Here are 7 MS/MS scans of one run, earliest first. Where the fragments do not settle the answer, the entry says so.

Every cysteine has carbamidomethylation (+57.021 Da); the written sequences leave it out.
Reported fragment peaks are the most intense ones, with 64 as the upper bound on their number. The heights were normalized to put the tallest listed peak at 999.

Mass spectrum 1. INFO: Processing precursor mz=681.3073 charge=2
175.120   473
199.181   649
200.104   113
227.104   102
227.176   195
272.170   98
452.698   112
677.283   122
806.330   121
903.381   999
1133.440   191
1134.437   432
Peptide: ILDDPEASDNDR picked at isotope +2
Match confidence: high
Chemical formula: C54H86N16O25 | Matched intensity: 91%
Fragment matches: 175.120 y1; 199.181 a2; 227.104 int. PE; 227.176 b2; 677.283 y6; 806.330 y7; 903.381 y8; 1133.440 y10; 1134.437 y10 13C

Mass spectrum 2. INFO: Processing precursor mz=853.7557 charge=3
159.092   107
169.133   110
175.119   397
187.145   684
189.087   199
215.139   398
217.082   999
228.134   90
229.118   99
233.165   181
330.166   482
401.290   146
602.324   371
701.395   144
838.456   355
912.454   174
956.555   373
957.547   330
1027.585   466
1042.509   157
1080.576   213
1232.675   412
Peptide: SELFSTAADNQTNVEIHVLQGER picked at isotope +1
Match confidence: low
Next best: SELFSTAADN[+0.9840]QTNVEIHVLQGER, very low; SELFSTAADNQTN[+0.9840]VEIHVLQGER, very low
The 1 Da shift has two readings: isotope or deamidation.
Fragment matches, assuming the first: 175.119 y1; 189.087 a2; 217.082 b2; 229.118 int. VE; 330.166 b3; 602.324 y5; 701.395 y6; 838.456 y7; 1080.576 y9

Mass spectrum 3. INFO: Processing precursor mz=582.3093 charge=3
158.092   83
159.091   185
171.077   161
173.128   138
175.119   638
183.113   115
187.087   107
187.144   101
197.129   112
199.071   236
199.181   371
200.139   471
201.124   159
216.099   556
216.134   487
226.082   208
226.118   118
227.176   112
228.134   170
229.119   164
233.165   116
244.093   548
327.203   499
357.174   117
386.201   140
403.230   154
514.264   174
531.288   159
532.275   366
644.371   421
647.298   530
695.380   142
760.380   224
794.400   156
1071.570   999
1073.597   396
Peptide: NELTSKPTILDEIDR picked at isotope +1
Match confidence: moderate
Next best: NEITSKPTILDEIDR picked at isotope +1, very low
Mass alone cannot separate the I and L versions.
Fragment matches, assuming the first: 158.092 y1-NH3; 175.119 y1; 199.181 int. IL-CO; 201.124 int. LD-CO; 216.099 a2; 216.134 int. SK; 226.082 b2-H2O; 227.176 int. IL; 229.119 int. LD; 244.093 b2; 327.203 int. KPT; 357.174 b3; 386.201 y3-NH3; 403.230 y3; 514.264 y4-H2O; 532.275 y4; 647.298 y5; 760.380 y6; 1071.570 y9

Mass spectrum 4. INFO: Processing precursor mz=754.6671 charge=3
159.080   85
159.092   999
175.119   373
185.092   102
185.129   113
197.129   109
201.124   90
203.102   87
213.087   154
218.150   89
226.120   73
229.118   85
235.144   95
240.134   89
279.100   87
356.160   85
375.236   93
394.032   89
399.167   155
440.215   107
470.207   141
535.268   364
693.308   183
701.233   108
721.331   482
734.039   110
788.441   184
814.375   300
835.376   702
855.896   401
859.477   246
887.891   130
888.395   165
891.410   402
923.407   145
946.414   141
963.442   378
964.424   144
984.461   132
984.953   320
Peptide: ETWAM[+15.9949]ELEASLQNGECTVR, carrying a sodium ion in place of a proton (+21.982 Da) at an undetermined site
Match confidence: high
Fragment matches: 159.092 imm(W); 175.119 y1; 201.124 int. SL; 203.102 a2; 213.087 b2-H2O; 375.236 y3; 399.167 b3-H2O; 470.207 b4-H2O; 535.268 y4; 693.308 y12(2+); 721.331 y6; 814.375 y14(2+); 835.376 y7; 855.896 y15-CH4SO(2+); 887.891 y15(2+); 888.395 y15(2+) 13C; 891.410 y16-CH4SO(2+); 923.407 y16(2+); 946.414 y8-NH3; 963.442 y8

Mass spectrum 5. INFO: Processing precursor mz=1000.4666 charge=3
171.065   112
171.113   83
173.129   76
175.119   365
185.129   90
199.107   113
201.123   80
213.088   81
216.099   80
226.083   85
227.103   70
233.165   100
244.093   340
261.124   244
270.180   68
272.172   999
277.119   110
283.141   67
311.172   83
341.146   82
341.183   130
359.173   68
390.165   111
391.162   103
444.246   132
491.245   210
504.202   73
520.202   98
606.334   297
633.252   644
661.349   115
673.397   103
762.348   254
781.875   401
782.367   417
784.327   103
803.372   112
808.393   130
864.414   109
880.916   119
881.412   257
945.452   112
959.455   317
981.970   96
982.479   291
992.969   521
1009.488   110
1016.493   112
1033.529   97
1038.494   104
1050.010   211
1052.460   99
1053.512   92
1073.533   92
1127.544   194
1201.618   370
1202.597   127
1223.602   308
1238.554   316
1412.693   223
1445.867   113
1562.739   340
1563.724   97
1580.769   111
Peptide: YPDKYDVDELPTPGQTYAHSDGFVQR picked at isotope +1
Match confidence: high
Chemical formula: C134H192N34O45 | Matched intensity: 29%
Fragment matches: 175.119 y1; 261.124 b2; 283.141 int. PGQ; 341.183 int. PDK; 606.334 y5; 781.875 y14(2+); 808.393 y7; 880.916 y16(2+); 881.412 b7; 945.452 y8; 992.969 y18-H2O(2+); 1016.493 y9; 1238.554 b10; 1562.739 y14

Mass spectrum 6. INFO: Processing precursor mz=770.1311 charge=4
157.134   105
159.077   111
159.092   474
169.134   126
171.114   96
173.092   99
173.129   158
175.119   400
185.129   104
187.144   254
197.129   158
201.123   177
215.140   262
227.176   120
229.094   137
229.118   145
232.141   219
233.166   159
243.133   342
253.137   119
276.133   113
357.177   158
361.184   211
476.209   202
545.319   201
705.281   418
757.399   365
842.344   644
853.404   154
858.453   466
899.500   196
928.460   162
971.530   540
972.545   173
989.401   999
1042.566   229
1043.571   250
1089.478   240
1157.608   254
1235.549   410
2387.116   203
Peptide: GAFLRPDTLADTNNLELFVFHNDDEGR picked at isotope +1
Match confidence: moderate
Next best: GAFLRPDTLADTNN[+0.9840]LELFVFHNDDEGR, very low
The 1 Da shift has two readings: isotope or deamidation.
Fragment matches, assuming the first: 157.134 int. LA-CO; 175.119 y1; 185.129 int. LA; 187.144 int. TL-CO; 197.129 int. TL-H2O; 215.140 int. TL; 229.094 int. NN; 232.141 y2; 243.133 int. LE; 276.133 b3; 357.177 int. NLE; 361.184 y3; 476.209 y4; 545.319 b5; 705.281 y6; 757.399 b7; 842.344 y7; 858.453 b8; 971.530 b9; 989.401 y8; 1042.566 b10; 1043.571 b10 13C; 1157.608 b11; 1235.549 y10

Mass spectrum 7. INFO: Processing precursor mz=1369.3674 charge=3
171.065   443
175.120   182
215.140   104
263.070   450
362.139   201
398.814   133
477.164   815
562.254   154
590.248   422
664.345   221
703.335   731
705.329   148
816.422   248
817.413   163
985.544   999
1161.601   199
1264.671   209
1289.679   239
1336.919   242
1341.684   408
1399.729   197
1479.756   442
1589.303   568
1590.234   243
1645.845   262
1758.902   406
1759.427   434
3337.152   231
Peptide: DVM[+15.9949]DILLLSQ[+0.9840]YFDTLSTVGANSLILEHDPSTVANLQR
Match confidence: moderate
Next best: DVM[+15.9949]DILLLSQYFDTLSTVGANSLILEHDPSTVANLQR picked at isotope +1, very low
The 1 Da shift has two readings: isotope or deamidation.
Fragment matches, assuming the first: 175.120 y1; 215.140 int. TL; 263.070 int. M[+15.9949]D; 362.139 b3; 477.164 b4; 562.254 a5; 590.248 b5; 703.335 b6; 816.422 b7; 985.544 y9; 1161.601 y22(2+); 1399.729 y26(2+); 1479.756 y13; 1589.303 y29(2+); 1645.845 y30(2+); 1758.902 y32(2+)

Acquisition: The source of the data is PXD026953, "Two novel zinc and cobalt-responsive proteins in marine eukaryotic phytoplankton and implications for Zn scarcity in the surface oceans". The study asks how marine diatoms respond at the proteome level to scarce zinc and cobalt, and identifies two Zn/Co responsive proteins (ZCRP-A and ZCRP-B). In this dataset, Thalassiosira pseudonana cultures grown with added zinc (no cobalt) or with a range of added cobalt (no zinc) were analysed by label-free global proteomics. The proteins were cleaved with trypsin. What were the spectra measured on? Q Exactive.